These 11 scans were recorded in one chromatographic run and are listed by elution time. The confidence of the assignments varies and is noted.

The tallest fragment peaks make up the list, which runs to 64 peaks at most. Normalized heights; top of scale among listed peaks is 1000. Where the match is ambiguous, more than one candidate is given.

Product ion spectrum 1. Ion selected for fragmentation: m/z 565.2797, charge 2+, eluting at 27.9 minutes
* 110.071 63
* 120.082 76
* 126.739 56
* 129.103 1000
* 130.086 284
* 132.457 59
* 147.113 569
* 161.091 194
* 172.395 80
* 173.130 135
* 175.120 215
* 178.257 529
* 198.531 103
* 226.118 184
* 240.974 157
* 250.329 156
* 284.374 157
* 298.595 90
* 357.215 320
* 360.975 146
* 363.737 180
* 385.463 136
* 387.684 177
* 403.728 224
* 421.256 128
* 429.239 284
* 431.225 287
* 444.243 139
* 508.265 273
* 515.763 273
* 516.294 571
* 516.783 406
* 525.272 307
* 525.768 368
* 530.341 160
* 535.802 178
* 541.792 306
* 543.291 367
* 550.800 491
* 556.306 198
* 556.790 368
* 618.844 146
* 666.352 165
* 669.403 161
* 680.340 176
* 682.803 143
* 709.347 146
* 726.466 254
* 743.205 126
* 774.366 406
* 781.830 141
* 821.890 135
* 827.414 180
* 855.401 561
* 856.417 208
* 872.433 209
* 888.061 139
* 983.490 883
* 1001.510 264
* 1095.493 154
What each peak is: -
Proposed peptides: unassigned

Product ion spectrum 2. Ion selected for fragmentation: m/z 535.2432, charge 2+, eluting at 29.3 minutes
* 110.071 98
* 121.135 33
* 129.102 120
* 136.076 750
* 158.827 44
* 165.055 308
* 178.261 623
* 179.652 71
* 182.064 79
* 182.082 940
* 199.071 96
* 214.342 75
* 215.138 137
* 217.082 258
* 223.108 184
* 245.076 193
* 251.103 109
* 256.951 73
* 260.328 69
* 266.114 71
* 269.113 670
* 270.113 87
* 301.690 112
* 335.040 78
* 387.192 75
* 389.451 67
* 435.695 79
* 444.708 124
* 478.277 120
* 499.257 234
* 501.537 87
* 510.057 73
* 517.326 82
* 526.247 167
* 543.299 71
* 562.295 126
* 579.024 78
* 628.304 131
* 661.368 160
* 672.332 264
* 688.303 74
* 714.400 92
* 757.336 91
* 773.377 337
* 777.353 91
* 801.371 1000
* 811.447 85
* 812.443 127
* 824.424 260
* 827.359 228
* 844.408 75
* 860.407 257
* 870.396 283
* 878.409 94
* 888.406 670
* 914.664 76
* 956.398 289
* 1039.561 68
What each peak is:
- 182.082: y1 +Y
- 269.113: y2 +S
- 827.359: y7
- 956.398: y8 +E
- 672.332: b6
- 801.371: b7 +E
- 888.406: b8 +S
- 444.708: b8^2
- 251.103: y2-H2O
- 870.396: b8-H2O
- 215.138: a2
- 773.377: a7
- 860.407: a8
- 199.071: internal ES-H2O
- 217.082: internal ES
- 136.076: immonium Y
Proposed peptides:
- IERDGTESY (fairly high)
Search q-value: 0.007
Taxon: Homo sapiens
Order not shown by the fragments: R3-T6

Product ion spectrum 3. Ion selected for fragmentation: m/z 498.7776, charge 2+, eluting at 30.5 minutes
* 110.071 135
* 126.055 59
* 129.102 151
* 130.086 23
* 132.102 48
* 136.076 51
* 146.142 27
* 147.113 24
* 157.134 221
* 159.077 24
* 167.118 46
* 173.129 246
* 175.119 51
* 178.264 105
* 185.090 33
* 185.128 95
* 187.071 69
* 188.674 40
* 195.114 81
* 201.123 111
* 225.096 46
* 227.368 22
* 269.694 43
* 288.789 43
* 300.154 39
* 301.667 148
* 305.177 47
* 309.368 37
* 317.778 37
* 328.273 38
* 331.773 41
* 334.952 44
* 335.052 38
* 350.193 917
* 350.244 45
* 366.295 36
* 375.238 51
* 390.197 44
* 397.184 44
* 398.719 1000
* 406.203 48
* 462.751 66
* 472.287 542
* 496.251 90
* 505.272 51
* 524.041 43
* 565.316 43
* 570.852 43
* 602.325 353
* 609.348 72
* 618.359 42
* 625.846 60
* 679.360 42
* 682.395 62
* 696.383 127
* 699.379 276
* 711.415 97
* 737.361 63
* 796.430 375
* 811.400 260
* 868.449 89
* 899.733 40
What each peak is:
- 175.119: y1 +R
- 505.272: y5
- 602.325: y6 +P
- 301.667: y6^2
- 699.379: y7 +P
- 350.193: y7^2
- 796.430: y8 +P
- 398.719: y8^2
- 201.123: b2 +TV
- 173.129: a2
- 167.118: internal PP-CO
- 185.090: internal PS
- 195.114: internal PP
Proposed peptides:
- TVPPPSVSGR (fairly high)
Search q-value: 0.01
Taxon: Homo sapiens
Order not shown by the fragments: T1-V2, S6-G9
Likely interfering peptide: ALDSHPLSR, charge 2, m/z 498.27; its peaks: b2 185.128, b3 300.154, y3 375.238, y4 472.287, y5 609.348, y6 696.383

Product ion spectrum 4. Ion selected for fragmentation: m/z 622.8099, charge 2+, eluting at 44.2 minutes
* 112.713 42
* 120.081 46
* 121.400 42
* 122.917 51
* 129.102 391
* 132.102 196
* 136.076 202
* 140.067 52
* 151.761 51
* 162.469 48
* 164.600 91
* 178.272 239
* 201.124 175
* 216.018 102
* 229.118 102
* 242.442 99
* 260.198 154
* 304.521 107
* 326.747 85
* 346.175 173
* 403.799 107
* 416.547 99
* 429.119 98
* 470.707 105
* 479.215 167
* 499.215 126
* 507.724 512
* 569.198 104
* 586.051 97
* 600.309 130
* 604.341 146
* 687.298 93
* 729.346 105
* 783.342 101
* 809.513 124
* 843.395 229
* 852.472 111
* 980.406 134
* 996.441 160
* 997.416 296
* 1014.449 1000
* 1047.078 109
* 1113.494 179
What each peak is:
- 132.102: y1 +L
- 600.309: b5
- 729.346: b6 +E
- 843.395: b7 +N
- 479.215: b8^2 +N
- 1014.449: b9 +G
- 507.724: b9^2
- 470.707: b8-NH3^2
- 996.441: b9-H2O
- 997.416: b9-NH3
- 499.215: b9-NH3^2
- 201.124: internal ID-CO
- 229.118: internal ID
Proposed peptides:
- KIDENENNGVL (high)
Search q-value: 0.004
Taxon: Homo sapiens
Order not shown by the fragments: K1-N5

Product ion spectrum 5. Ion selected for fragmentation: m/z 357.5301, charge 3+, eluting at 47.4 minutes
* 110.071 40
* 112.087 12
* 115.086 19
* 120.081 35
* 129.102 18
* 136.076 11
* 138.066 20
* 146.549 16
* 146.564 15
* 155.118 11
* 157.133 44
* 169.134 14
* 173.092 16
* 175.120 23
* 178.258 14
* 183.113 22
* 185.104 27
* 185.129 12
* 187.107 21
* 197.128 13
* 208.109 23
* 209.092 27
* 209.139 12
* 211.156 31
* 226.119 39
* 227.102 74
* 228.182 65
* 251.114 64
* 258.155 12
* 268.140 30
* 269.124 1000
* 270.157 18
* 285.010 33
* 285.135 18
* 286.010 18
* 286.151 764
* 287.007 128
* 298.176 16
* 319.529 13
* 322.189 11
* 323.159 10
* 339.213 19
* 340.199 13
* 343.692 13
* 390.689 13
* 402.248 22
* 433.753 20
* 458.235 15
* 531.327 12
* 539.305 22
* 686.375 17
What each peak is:
- 175.120: y1 +R
- 402.248: y3 +VQ
- 539.305: y4 +H
- 270.157: y4^2
- 686.375: y5 +F
- 343.692: y5^2
- 185.129: b2 +AL
- 286.151: y2-NH3
- 157.133: a2
- 110.071: immonium H
- 112.087: immonium R-NH3
- 120.081: immonium F
Proposed peptides:
- ALAEFHVQR (medium)

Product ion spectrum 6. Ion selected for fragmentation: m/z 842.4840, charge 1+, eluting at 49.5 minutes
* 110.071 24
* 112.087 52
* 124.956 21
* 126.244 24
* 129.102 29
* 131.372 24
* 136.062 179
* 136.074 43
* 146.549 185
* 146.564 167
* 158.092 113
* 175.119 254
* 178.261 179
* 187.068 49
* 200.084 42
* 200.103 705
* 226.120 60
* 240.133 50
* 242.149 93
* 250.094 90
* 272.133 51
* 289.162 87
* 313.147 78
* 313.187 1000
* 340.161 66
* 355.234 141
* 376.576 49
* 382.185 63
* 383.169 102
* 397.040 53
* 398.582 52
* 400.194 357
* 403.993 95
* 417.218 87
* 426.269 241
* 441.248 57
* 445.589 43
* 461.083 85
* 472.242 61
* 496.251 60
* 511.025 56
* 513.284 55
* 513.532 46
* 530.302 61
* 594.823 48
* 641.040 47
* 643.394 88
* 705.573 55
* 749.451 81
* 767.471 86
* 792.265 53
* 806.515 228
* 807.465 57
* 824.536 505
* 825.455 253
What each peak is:
- 175.119: y1 +R
- 289.162: y3 +GG
- 417.218: y4 +Q
- 530.302: y5 +I
- 643.394: y6 +L
- 200.103: b2 +AQ
- 313.187: b3 +L
- 426.269: b4 +I
- 400.194: y4-NH3
- 513.284: y5-NH3
- 825.455: parent-NH3
- 242.149: internal QL
- 355.234: internal QLI
- 112.087: immonium R-NH3
Proposed peptides:
- AQLIQGGR (fairly high)
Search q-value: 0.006
Taxon: Homo sapiens
Order not shown by the fragments: A1-Q2

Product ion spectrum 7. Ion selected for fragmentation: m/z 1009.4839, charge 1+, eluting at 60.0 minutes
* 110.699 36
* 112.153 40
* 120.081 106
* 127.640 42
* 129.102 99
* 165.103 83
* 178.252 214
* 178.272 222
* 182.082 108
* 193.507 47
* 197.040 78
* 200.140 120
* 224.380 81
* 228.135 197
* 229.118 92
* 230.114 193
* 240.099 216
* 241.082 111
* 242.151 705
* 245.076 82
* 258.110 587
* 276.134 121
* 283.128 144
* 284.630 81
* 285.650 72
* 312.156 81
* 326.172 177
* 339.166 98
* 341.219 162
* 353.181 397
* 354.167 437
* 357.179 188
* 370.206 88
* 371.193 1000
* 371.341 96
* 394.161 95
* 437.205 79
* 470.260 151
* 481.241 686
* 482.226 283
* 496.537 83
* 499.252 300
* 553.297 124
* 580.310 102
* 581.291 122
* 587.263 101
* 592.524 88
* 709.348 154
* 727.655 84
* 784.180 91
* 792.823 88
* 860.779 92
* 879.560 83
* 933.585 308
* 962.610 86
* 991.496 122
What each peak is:
- 182.082: y1 +Y
- 283.128: y2 +T
- 258.110: b2 +QE
- 371.193: b3 +L
- 499.252: b4 +Q
- 394.161: y3-H2O
- 481.241: b4-H2O
- 482.226: b4-NH3
- 580.310: b5-H2O
- 581.291: b5-NH3
- 709.348: b6-H2O
- 230.114: a2
- 339.166: internal QVE-H2O
- 341.219: internal LQV
- 357.179: internal QVE
- 470.260: internal ELQV
Proposed peptides:
- QELQVETY (fairly high)
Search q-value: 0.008
Taxon: Homo sapiens
Order not shown by the fragments: Q1-E2, V5-E6

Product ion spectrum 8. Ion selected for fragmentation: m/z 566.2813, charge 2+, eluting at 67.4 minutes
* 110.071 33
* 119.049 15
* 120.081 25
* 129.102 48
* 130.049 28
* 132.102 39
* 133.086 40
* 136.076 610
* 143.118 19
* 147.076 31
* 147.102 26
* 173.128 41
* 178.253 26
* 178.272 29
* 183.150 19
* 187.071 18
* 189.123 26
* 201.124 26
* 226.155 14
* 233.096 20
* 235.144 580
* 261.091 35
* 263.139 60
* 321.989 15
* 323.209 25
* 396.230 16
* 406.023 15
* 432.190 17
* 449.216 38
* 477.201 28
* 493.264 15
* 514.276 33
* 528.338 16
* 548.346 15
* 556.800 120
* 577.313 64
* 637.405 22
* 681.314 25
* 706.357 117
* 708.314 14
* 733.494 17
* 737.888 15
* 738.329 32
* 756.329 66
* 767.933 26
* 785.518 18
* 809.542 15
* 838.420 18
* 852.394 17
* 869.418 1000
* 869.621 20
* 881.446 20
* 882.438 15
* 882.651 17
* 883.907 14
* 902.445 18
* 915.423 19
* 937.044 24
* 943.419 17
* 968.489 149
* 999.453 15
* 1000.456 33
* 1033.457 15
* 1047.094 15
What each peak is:
- 132.102: y1 +L
- 189.123: y2 +G
- 577.313: y5 +RMT
- 706.357: y6 +E
- 869.418: y7 +Y
- 968.489: y8 +V
- 263.139: b2 +YV
- 1000.456: b8
- 852.394: y7-NH3
- 235.144: a2
- 233.096: internal MT
- 449.216: internal YER
- 136.076: immonium Y
Proposed peptides:
- YVYERMTGL (fairly high)
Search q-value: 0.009
Taxon: Homo sapiens
Order not shown by the fragments: R5-T7

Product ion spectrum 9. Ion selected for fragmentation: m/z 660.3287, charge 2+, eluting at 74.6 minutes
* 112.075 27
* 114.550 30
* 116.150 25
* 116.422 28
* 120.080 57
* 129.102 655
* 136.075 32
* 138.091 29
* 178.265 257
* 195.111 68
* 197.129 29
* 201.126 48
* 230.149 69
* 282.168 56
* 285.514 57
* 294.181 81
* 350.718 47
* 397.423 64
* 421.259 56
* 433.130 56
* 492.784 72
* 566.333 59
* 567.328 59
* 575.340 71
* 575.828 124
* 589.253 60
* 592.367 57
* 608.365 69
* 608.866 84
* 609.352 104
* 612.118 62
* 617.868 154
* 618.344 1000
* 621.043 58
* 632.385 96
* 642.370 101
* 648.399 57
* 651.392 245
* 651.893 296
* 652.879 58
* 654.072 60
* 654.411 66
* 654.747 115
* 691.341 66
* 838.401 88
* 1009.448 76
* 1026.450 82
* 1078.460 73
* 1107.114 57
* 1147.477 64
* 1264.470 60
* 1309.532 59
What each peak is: -
Proposed peptides: none found

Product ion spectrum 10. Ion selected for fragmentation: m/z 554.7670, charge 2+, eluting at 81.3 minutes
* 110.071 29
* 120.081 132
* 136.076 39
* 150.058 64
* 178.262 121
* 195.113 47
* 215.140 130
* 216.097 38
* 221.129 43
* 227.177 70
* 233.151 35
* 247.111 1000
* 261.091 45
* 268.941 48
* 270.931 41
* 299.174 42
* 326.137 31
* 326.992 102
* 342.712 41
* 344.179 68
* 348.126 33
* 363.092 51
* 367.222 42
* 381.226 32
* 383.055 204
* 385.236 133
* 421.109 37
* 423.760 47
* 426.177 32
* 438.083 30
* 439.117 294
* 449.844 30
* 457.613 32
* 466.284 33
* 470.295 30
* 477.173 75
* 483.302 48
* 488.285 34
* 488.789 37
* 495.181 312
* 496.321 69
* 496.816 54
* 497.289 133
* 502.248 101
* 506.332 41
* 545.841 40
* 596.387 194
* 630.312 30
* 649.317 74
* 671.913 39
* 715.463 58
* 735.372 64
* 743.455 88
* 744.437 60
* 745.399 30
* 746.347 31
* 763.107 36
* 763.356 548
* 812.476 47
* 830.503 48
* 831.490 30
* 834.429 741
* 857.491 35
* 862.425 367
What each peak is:
- 150.058: y1 +M
- 247.111: y2 +P
- 502.248: b4
- 649.317: b5 +F
- 763.356: b6 +N
- 862.425: b7 +V
- 834.429: a7
- 120.081: immonium F
Proposed peptides:
- MRVDFNVPM (fairly high)
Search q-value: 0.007
Order not shown by the fragments: M1-D4

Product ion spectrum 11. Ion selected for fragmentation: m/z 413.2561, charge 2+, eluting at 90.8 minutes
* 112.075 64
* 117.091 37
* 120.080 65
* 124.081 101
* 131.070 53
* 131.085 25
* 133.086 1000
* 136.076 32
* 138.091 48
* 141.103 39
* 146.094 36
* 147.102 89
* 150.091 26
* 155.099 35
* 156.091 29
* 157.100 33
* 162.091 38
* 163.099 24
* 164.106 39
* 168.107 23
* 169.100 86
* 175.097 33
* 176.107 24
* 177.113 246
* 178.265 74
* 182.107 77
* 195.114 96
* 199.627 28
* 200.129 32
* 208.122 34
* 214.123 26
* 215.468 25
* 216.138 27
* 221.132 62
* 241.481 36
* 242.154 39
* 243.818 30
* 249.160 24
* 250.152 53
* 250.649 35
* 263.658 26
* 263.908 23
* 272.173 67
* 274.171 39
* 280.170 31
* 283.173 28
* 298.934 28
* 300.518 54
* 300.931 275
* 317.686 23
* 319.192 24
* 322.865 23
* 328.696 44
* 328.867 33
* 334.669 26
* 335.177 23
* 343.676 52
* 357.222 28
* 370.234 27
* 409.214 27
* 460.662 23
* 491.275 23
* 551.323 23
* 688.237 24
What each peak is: -
Proposed peptides: unassigned

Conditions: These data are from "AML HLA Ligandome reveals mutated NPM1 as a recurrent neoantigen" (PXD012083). Sample: Homo sapiens. Conditions of this sample: clinical group: acute myeloid leukemia; extract: HLA-bound peptides (immunoprecipitation). The peptides went into the measurement without being digested by a protease. Fragmentation was carried out by HCD.